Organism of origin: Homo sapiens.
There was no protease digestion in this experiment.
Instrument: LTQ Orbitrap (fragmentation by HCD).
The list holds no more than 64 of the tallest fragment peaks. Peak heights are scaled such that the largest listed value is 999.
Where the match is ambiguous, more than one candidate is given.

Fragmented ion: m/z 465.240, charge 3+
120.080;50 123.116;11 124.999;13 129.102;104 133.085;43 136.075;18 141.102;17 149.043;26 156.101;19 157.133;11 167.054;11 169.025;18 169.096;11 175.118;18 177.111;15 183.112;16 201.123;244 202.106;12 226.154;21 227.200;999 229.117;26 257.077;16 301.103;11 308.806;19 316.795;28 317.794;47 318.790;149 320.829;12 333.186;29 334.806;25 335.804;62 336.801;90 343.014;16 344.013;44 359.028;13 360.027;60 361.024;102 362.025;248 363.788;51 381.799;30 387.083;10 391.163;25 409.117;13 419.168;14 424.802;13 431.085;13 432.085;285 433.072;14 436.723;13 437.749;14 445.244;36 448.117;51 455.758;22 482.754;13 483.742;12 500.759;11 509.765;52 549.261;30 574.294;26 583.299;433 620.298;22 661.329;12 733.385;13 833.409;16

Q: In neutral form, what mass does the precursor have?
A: Neutral mass = 3 × (m/z − 1.00728) = 1392.698 Da.

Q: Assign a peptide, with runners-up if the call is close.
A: DIFERIASEASR, probability 0.99

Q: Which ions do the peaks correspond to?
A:
ion	m/z
immonium F	120.080
y1+	175.118
a2+	201.123
b2+	229.117
y3+	333.186
y8++	445.244
y9-H2O++	500.759
y9++	509.765
y5+	549.261
y10-H2O++	574.294
y10++	583.299
y6+	620.298
b5+	661.329
y7+	733.385